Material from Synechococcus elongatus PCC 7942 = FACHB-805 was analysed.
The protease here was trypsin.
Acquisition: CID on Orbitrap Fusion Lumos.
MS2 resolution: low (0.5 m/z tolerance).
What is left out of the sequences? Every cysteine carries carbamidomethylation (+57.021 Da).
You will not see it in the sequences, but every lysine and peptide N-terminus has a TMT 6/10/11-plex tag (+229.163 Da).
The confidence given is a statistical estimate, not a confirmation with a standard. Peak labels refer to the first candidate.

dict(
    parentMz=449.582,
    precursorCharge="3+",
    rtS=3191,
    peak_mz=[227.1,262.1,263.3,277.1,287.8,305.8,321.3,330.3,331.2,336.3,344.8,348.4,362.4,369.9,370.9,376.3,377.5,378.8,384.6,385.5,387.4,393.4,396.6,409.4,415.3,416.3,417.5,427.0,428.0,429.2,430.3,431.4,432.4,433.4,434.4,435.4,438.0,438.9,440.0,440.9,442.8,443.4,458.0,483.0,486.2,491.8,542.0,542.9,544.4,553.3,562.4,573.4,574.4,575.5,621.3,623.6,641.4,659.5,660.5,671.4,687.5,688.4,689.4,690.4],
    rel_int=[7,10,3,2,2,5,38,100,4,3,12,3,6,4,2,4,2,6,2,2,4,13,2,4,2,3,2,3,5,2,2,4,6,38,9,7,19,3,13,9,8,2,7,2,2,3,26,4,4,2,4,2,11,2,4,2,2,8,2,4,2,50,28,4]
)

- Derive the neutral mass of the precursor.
  1345.724 Da, found by subtracting 1.00728 from the m/z and multiplying the difference by 3.

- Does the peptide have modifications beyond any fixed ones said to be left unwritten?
  None to report.

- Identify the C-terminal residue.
  Lysine, written K.

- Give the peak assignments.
  376.3 -> y1 +K, 433.4 -> y2 +G, 562.4 -> y3 +E, 659.5 -> y4 +P, 330.3 -> y4^2+, 574.4 -> b3 +TDQ, 688.4 -> b4 +N, 344.8 -> b4^2+, 393.4 -> b5^2+ +P, 321.3 -> y4-18^2+, 434.4 -> y2 13C, 575.5 -> b3 13C, 660.5 -> y4 13C, 689.4 -> b4 13C

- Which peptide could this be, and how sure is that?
  TDQNPEGK (prob. 99%)

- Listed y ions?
  y1, y2, y3 and y4.

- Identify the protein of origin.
  Chaperone protein ClpB 1 (clpB1, P53533), residues 152 to 159; the same sequence is also encoded elsewhere (other genes: 1).

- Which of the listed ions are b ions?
  b3, b4 and b5.

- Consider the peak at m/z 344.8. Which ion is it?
  m/z: 344.8 | Ion: b4^2+ | Description: the first 4 residues (TDQN), charge 2+